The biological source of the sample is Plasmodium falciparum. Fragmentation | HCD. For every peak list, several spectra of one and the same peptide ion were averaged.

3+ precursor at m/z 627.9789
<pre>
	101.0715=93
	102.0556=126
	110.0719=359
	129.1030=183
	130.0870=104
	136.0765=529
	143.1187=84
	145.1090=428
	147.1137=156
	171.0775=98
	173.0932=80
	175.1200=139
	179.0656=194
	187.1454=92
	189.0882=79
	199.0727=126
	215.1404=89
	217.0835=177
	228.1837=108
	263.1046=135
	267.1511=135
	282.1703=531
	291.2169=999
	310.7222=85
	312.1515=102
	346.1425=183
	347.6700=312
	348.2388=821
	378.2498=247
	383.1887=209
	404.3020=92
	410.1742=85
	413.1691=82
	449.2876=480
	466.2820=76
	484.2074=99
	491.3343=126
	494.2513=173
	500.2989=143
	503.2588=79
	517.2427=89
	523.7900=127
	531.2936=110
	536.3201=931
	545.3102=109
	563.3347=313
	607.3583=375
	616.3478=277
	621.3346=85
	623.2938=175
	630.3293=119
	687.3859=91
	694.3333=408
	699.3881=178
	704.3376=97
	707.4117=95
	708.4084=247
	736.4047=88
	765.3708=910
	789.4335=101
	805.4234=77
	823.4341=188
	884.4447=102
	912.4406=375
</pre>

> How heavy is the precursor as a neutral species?
1880.915 Da, from (m/z − 1.00728) × 3.

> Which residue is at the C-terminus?
It is lysine (K).

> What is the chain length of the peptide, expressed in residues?
Residues: 15.

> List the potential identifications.
* (itraq4)-HPDEAAFFDTASTGK(itraq4) (99%)

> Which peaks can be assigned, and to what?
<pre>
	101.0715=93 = unassigned
	102.0556=126 = imm E
	110.0719=359 = imm H
	129.1030=183 = unassigned
	130.0870=104 = unassigned
	136.0765=529 = unassigned
	143.1187=84 = unassigned
	145.1090=428 = whole tag
	147.1137=156 = unassigned
	171.0775=98 = internal ST-H2O
	173.0932=80 = internal TA
	175.1200=139 = unassigned
	179.0656=194 = unassigned
	187.1454=92 = unassigned
	189.0882=79 = internal ST
	199.0727=126 = internal DT-H2O
	215.1404=89 = unassigned
	217.0835=177 = internal DT
	228.1837=108 = unassigned
	263.1046=135 = internal FD
	267.1511=135 = unassigned
	282.1703=531 = b1
	291.2169=999 = y1
	310.7222=85 = unassigned
	312.1515=102 = b4++
	346.1425=183 = unassigned
	347.6700=312 = b5++
	348.2388=821 = y2
	378.2498=247 = unassigned
	383.1887=209 = b6++
	404.3020=92 = unassigned
	410.1742=85 = internal FFD
	413.1691=82 = internal PDEA
	449.2876=480 = y3
	466.2820=76 = unassigned
	484.2074=99 = internal PDEAA
	491.3343=126 = unassigned
	494.2513=173 = b3
	500.2989=143 = unassigned
	503.2588=79 = unassigned
	517.2427=89 = unassigned
	523.7900=127 = unassigned
	531.2936=110 = unassigned
	536.3201=931 = y4
	545.3102=109 = unassigned
	563.3347=313 = unassigned
	607.3583=375 = y5
	616.3478=277 = unassigned
	621.3346=85 = unassigned
	623.2938=175 = b4
	630.3293=119 = y11++
	687.3859=91 = unassigned
	694.3333=408 = b5
	699.3881=178 = unassigned
	704.3376=97 = unassigned
	707.4117=95 = unassigned
	708.4084=247 = y6
	736.4047=88 = unassigned
	765.3708=910 = b6
	789.4335=101 = unassigned
	805.4234=77 = y7-H2O
	823.4341=188 = y7
	884.4447=102 = a7
	912.4406=375 = b7
</pre>

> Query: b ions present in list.
b1, b3, b4, b5, b6 and b7.